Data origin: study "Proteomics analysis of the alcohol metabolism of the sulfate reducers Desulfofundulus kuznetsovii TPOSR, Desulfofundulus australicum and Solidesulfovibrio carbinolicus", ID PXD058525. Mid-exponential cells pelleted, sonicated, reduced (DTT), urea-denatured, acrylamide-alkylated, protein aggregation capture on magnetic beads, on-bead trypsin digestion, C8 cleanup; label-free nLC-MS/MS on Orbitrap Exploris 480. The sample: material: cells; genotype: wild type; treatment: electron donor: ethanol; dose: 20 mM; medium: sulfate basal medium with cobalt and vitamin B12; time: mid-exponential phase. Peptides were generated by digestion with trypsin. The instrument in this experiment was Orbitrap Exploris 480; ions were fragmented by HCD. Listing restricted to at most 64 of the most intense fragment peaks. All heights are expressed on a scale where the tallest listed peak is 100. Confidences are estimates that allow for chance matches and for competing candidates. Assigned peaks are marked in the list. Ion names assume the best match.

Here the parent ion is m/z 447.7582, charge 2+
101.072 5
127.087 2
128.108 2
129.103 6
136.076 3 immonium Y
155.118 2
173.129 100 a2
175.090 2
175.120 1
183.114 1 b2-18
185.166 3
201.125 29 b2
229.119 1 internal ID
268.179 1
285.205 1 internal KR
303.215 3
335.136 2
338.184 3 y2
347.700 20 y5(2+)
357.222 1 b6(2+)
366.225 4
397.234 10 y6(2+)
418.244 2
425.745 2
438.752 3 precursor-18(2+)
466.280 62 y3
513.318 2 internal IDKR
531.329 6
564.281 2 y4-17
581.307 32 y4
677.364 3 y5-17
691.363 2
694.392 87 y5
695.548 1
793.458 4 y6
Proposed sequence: TVIDKRY (confidence 99%)
Formula: C40H67N11O12
Calculated monoisotopic mass: 893.4971 Da
Bonds covered: 6 of 6
Precursor neutral mass: 893.502 Da